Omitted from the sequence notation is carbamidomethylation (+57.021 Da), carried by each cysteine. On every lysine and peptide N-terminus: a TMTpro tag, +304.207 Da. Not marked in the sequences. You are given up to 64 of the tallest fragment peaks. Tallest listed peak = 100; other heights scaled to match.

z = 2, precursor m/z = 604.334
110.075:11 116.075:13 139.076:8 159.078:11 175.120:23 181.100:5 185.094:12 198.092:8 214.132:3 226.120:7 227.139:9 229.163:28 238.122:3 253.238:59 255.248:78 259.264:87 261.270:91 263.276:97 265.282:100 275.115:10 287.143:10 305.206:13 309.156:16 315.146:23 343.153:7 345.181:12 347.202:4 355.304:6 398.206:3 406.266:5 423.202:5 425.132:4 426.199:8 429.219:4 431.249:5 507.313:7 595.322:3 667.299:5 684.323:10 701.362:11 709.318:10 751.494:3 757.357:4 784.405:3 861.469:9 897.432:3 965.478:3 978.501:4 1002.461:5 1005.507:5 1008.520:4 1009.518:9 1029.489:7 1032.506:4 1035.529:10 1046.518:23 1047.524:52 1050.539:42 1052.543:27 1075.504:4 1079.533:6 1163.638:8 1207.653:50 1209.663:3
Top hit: TTPQEATR
Conf.: 25%
Alternative assignments: anything else (confidence 75%)
Observed mass: 1206.653 Da
Fragment matches: 175.120 y1 | 347.202 y3 | 406.266 b1 | 507.313 b2 | 701.362 y6 | 784.405 y7-H2O | 861.469 b5

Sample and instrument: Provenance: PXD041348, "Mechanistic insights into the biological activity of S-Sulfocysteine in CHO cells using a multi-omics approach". The sample derives from Cricetulus griseus. Experimental condition: run type: fraction series; strain: CHO-K1 GS; material: cells; extract: tryptic peptides, high pH reversed-phase fraction; fraction: fraction 1. Proteolysis was carried out with trypsin. Analysis was carried out on timsTOF Pro.